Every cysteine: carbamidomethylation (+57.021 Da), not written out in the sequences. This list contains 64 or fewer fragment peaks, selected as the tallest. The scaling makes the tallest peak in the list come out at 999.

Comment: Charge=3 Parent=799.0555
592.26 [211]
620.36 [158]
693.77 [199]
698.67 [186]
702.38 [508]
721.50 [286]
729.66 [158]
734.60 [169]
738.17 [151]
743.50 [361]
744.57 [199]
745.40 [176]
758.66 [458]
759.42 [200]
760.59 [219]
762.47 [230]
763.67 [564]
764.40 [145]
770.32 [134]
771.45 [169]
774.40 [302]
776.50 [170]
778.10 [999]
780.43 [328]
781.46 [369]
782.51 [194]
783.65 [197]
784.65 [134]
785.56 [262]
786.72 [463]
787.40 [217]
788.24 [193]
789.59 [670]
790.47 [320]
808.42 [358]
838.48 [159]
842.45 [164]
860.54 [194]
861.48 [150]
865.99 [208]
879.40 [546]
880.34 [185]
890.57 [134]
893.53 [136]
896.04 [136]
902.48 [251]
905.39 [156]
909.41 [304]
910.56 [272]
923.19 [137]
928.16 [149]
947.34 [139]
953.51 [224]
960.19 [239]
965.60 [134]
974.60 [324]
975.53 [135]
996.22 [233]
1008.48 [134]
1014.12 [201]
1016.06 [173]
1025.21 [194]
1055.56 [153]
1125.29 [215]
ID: YDELKGNPLEEDIASETSGSLK
Match probability: 90%
Mods: none | Explained intensity: 17% | Cleavages seen: 7 of 21 | Precursor neutral mass: 2394.145 Da
What each peak is:
592.26,y6
721.50,y7
808.42,y8
879.40,y9
702.38,b12^2
902.48,b16^2
1025.21,b19^2
1125.29,b21^2
880.34,y9+i

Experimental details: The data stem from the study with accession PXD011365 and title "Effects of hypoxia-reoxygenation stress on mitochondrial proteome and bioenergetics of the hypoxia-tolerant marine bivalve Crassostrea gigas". This one is from Magallana gigas. The sample: material: gill mitochondria; extract: phosphoprotein-enriched mitochondrial proteins. The sample was digested using trypsin. MS2 resolution: low (0.5 m/z tolerance).